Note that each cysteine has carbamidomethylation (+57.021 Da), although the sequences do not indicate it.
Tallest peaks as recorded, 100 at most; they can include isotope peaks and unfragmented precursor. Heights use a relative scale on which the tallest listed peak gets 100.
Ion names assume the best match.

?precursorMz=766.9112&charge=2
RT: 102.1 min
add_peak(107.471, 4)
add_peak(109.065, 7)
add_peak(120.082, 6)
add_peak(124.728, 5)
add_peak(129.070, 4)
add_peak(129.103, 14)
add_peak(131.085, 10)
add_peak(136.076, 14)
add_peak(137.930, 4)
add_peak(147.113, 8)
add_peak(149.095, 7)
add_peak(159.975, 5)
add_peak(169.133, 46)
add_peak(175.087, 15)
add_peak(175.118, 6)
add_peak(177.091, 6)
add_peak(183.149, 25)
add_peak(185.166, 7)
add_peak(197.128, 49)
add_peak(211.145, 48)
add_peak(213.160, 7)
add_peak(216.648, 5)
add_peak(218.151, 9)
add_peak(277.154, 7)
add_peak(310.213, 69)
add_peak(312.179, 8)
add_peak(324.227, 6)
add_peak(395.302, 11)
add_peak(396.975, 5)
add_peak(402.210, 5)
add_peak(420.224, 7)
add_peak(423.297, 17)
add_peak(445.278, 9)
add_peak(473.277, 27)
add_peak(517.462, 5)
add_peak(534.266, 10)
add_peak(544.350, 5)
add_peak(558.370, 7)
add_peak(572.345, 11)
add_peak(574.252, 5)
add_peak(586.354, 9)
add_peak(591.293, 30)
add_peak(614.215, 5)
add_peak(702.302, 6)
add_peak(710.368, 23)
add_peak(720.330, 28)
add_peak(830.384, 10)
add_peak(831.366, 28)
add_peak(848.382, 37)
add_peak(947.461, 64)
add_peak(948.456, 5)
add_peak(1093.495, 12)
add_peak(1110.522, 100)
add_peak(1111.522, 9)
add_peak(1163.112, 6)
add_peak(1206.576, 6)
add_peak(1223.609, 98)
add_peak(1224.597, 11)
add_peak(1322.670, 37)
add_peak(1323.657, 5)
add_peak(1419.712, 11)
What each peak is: y1-H2O (129.103), immonium Y (136.076), y1 (147.113), PV-CO internal (169.133), a2 (183.149), VL-CO internal (185.166), PV internal (197.128), b2 (211.145), VL internal (213.160), y2 (218.151), LY internal (277.154), b3 (310.213), a4 (395.302), y3 (420.224), b4 (423.297), PVLY internal (473.277), y4 (534.266), PVLYV internal (572.345), b5 (586.354), y5 (591.293), y12++ (710.368), y6 (720.330), y7-H2O (830.384), y7-NH3 (831.366), y7 (848.382), y8 (947.461), y9-NH3 (1093.495), y9 (1110.522), y9 iso1 (1111.522), y10-NH3 (1206.576), y10 (1223.609), y11 (1322.670), y12 (1419.712)
Best candidate: IPVLYVQEGNW[Oxidation]AK [probable, 90%]
Formula: C72H109N17O20 | Mass error: +2.8 ppm | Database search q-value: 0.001 | Protein: Mitochondrial inner membrane m-AAA protease component YTA12 (YTA12, P40341) | Position in protein: 281-293 | Precursor neutral mass: 1531.808 Da | Stretches of unproven order: none

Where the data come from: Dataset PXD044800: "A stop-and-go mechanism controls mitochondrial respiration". Sample organism: Saccharomyces cerevisiae. Sample conditions: material: mitochondria. Digestion was done with trypsin. The mass spectrometer was Orbitrap Exploris 480.